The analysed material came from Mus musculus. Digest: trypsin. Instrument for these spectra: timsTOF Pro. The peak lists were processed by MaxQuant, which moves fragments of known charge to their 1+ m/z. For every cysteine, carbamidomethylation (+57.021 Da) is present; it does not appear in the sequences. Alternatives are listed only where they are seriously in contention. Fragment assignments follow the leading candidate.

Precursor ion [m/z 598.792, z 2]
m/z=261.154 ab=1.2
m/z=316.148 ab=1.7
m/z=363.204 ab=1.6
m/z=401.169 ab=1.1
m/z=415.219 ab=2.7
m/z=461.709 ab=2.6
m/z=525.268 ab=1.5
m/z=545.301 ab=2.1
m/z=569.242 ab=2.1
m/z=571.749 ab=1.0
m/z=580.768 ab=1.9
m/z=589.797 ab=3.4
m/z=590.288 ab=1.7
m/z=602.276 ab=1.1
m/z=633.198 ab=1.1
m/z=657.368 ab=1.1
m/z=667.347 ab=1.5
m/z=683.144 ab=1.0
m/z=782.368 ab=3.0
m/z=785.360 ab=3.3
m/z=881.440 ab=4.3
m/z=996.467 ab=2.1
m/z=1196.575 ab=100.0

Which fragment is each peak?
1196.58 -> precursor | 881.44 -> y8 | 589.80 -> precursor-H2O(2+) | 782.37 -> y7 | 415.22 -> b3 | 996.47 -> y9 | 316.15 -> b2 | 590.29 -> precursor-NH3(2+) | 525.27 -> y4 | 667.35 -> y6 | 261.15 -> y2

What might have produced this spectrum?
K[Lactyl]DVDAAYTNK
Assignment confidence: fairly high
Alternative assignments: none

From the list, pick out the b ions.
b2 and b3.